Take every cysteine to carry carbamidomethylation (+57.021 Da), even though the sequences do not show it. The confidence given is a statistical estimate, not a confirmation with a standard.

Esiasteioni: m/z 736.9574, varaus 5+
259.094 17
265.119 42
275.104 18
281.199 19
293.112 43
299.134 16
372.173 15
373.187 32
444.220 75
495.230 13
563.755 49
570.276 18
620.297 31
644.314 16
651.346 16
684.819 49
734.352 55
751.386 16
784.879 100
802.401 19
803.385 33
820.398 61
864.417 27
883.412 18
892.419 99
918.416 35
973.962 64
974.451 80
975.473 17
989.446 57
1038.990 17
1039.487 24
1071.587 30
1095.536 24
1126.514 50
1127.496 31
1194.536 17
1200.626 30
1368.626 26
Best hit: GKLPFQTVAEEYELEYGSATVEIHADACKPGDR (prob. 90%)
Modifications: only the fixed ones | Chemical formula: C161H246N42O55S | Calculated monoisotopic mass: 3679.7464 Da | Explained intensity: 75% | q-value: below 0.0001 | From protein: Adenine phosphoribosyltransferase (apt, Q1LRM9) | Position in protein: 96-128 | Residues the ladder does not order: G1-E10, Y12-E15, G17-S18, A27-K29, P30-R33
Matched peaks: 259.094 -> internal EE; 265.119 -> internal EY-CO; 275.104 -> internal EY-H2O; 281.199 -> b3-H2O; 293.112 -> internal EY; 373.187 -> internal PFQ; 444.220 -> y4; 495.230 -> y9^2; 563.755 -> y10^2; 620.297 -> y11^2; 684.819 -> y12^2; 734.352 -> y13^2; 784.879 -> y14^2; 803.385 -> y7; 820.398 -> y15^2; 883.412 -> y17-H2O^2; 892.419 -> y17^2; 918.416 -> y8; 973.962 -> y18^2; 989.446 -> y9; 1071.587 -> b10; 1126.514 -> y10; 1200.626 -> b11; 1368.626 -> y12

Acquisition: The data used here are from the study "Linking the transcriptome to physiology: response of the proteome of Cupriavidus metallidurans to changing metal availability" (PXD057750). The sample originates from Cupriavidus metallidurans CH34. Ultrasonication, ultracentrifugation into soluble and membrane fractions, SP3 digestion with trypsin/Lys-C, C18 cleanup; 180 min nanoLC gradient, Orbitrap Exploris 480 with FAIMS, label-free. The sample: medium: Tris-buffered mineral salt medium with sodium gluconate. enzyme=trypsin. Recorded with HCD fragmentation (instrument: Orbitrap Exploris 480).